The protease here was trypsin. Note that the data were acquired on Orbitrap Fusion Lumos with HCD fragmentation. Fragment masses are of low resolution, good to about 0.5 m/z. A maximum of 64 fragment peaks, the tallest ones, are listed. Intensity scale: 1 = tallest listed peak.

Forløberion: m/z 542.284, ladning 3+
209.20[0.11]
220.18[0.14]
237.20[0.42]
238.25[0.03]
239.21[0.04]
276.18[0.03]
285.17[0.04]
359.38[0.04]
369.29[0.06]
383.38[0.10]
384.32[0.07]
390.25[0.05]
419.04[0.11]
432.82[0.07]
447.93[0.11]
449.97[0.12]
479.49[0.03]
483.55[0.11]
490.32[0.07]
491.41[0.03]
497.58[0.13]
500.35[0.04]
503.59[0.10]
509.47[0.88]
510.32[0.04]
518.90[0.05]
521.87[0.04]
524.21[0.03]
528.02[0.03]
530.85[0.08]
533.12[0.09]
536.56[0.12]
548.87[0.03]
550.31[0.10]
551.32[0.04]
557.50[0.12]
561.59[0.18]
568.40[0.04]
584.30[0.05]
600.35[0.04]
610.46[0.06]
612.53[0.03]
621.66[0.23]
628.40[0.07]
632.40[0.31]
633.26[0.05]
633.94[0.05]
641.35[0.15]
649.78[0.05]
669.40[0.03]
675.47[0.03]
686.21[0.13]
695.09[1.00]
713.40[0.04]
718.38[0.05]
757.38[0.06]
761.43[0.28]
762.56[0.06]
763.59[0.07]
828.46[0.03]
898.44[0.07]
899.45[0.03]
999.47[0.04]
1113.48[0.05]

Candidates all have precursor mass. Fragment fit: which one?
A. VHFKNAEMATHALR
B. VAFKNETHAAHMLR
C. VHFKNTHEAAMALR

Answer: C, VHFKNTHEAAMALR. Matched fragment ions of the b and y series: 13 for A, 4 for B and 22 for C.

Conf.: 99%
Peak assignments: 359.38 (y3 +ALR); 490.32 (y4 +M); 632.40 (y6 +AA); 761.43 (y7 +E); 898.44 (y8 +H); 449.97 (y8(2+)); 999.47 (y9 +T); 500.35 (y9(2+)); 557.50 (y10(2+) +N); 621.66 (y11(2+) +K); 695.09 (y12(2+) +F); 763.59 (y13(2+) +H); 509.47 (y13(3+)); 237.20 (b2 +VH); 432.82 (b7(2+)); 497.58 (b8(2+) +E); 533.12 (b9(2+) +A); 568.40 (b10(2+) +A); 633.94 (b11(2+) +M); 669.40 (b12(2+) +A); 220.18 (b2-NH3); 209.20 (a2); 536.56 (precursor-H2O(3+)); 633.26 (y6 13C); 762.56 (y7 13C); 899.45 (y8 13C)